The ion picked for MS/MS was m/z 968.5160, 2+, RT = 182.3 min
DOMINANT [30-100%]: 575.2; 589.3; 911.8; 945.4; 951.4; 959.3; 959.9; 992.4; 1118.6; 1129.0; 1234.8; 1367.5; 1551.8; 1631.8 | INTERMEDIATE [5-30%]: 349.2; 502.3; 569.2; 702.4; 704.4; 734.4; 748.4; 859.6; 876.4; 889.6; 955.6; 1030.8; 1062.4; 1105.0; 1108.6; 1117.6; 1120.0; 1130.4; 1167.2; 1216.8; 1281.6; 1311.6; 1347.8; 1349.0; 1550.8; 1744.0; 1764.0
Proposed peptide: AGDVLLSYGDGWISDVIR
ID confidence: 90%
Not ruled out: none
Calculated mass: 1934.9738 Da; Mass error: +22.5 ppm; From protein: Uncharacterized protein (dsmv_0769, S7UPU0); Protein's organism: Desulfococcus multivorans; Observed mass: 1935.017 Da
Fragment matches: 502.3 y4; 569.2 b6; 589.3 y5; 702.4 y6; 876.4 b9; 945.4 y8; 959.9 precursor-H2O++; 1117.6 y10; 1234.8 b12; 1347.8 b13; 1367.5 y12; 1744.0 b17-H2O

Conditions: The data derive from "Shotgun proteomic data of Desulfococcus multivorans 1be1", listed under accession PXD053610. The analysed material came from Desulfococcus multivorans DSM 2059. Conditions of this sample: strain: 1be1 (DSM 2059); material: cells; extract: whole-cell lysate, tryptic digest (soluble proteins, shotgun). Cleaved with trypsin. Acquisition instrument: Bruker Daltonics amaZon series. The fragment scans are low resolution (about ±0.5 m/z).